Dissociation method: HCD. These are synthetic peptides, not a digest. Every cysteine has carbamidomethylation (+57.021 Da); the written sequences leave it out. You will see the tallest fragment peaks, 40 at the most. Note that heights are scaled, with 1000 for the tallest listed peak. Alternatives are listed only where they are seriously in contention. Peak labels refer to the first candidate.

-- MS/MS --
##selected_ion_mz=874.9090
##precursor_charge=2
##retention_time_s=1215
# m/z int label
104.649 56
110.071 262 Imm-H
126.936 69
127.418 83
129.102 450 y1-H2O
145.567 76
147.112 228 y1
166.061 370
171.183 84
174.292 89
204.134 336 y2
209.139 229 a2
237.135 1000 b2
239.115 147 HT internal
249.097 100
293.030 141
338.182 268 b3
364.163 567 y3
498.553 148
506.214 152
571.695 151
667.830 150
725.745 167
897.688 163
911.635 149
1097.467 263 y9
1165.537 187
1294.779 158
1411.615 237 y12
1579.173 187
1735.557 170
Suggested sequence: VHTGEKPFECTVCGK - 0.90
Modifications: only the fixed ones; Chemical formula: C74H117N21O24S2; Mass error: +0.7 ppm; Share of listed intensity explained: 58%; Bonds covered: 6 of 14